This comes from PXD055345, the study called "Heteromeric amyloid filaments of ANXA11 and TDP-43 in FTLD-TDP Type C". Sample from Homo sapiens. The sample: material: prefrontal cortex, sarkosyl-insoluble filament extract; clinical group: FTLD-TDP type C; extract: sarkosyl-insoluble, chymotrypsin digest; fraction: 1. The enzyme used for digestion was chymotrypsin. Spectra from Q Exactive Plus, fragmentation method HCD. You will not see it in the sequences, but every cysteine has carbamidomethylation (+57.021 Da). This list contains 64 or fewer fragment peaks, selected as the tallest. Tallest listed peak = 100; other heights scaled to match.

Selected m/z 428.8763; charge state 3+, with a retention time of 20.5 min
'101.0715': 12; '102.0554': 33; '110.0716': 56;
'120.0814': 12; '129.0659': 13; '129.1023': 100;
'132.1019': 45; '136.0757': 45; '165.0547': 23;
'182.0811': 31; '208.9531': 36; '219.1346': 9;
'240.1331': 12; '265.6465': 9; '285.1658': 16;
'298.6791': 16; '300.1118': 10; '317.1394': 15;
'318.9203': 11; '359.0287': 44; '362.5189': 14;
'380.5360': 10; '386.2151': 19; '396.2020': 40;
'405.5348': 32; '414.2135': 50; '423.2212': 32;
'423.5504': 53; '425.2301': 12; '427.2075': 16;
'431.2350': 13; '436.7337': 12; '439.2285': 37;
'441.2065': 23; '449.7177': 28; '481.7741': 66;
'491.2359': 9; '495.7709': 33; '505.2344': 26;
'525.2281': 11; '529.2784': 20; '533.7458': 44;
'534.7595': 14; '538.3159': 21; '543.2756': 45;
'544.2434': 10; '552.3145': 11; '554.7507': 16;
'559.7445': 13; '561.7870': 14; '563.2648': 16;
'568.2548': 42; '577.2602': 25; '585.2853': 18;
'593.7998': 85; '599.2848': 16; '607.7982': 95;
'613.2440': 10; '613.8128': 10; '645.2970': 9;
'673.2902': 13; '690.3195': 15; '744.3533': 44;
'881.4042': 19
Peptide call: CRLQGEHQGSL (confidence 0.99)
Theoretical neutral mass: 1283.6041 Da
Mass error: +2.3 ppm
Share of listed intensity explained: 22%
Backbone bonds with an ion: 5 of 10
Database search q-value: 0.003
Protein: Protein-tyrosine kinase 2-beta (PTK2B, Q14289)
Residues: 352-362
Species: Homo sapiens
Ions assigned: 101.07 = imm(Q); 102.06 = imm(E); 110.07 = imm(H); 132.10 = y1+; 219.13 = y2+; 300.11 = b2-NH3+; 317.14 = b2+; 441.21 = b7++; 505.23 = b8++; 525.23 = b9-NH3++; 533.75 = b9++; 568.25 = b10-H2O++; 577.26 = b10++; 881.40 = b7+